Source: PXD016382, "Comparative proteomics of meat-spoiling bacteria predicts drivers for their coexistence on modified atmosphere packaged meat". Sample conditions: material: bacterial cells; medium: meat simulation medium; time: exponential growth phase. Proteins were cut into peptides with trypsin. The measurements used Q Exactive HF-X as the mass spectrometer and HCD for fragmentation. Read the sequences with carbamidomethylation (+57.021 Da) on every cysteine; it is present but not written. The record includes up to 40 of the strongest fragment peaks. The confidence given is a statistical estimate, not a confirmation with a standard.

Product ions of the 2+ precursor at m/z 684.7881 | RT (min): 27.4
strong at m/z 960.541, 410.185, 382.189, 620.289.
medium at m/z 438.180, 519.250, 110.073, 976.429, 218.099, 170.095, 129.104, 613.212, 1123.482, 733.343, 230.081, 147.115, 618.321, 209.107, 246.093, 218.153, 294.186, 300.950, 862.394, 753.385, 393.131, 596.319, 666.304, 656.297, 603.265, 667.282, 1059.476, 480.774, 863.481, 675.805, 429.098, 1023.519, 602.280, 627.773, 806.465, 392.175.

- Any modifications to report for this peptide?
  Yes, the following: oxidation on M3.

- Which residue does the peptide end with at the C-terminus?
  Lysine (K).

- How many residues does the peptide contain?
  12 residues.

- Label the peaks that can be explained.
  y1 +K 147.115, y2 +A 218.153, y5 +GDE 519.250, y6 +V 618.321, y7 +D 733.343, y8 +E 862.394, y9 +N 976.429, y10 +M[Oxidation] 1123.482, y11++ +M 627.773, b2 +NM 246.093, b3 +M[Oxidation] 393.131, y1-H2O 129.104, y10-CH4SO 1059.476, a2 218.099

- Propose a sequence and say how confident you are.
  NMM[Oxidation]NEDVGDEAK [90%]

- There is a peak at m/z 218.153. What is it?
  m/z: 218.153 | Ion: y2 | Description: the last 2 residues (AK), charge 1+

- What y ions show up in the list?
  y1, y2, y5, y6, y7, y8, y9, y10 and y11.

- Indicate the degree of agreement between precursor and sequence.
  The theoretical m/z is 684.7739, which gives an error of +20.7 ppm.

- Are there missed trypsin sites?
  Missed cleavages: none.